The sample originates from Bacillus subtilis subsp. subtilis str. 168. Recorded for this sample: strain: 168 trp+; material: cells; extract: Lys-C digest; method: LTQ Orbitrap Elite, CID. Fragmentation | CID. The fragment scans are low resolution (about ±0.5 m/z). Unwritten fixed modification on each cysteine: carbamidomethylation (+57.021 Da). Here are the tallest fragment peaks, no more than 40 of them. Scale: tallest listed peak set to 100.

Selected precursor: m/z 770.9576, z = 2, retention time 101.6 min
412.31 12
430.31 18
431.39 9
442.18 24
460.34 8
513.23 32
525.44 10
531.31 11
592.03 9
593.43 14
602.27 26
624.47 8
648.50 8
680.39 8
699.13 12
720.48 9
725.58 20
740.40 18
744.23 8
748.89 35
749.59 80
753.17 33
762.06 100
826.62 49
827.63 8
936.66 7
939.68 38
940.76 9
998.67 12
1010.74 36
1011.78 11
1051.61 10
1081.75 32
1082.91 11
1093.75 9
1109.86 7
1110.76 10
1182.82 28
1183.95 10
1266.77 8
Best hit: [+43.0058]-TTLTAAITTVLHKK
Est. probability: 85%
Modified residues: carbamylation on the N-terminus; Precursor error: +1.4 ppm; Bonds covered: 12 of 13; From protein: Elongation factor Tu (tuf, P33166); Observed mass: 1539.901 Da; Order not shown by the fragments: none
Fragment matches:
412.31: y3 +HKK
525.44: y4 +L
624.47: y5 +V
725.58: y6 +T
826.62: y7 +T
939.68: y8 +I
1010.74: y9 +A
1081.75: y10 +A
1182.82: y11 +T
592.03: y11++
648.50: y12++ +L
699.13: y13++ +T
460.34: b4
531.31: b5 +A
602.27: b6 +A
1266.77: b12
442.18: b4-H2O
998.67: b10-H2O
762.06: parent-H2O++
827.63: y7 M+1
940.76: y8 M+1
1011.78: y9 M+1
1082.91: y10 M+1
1183.95: y11 M+1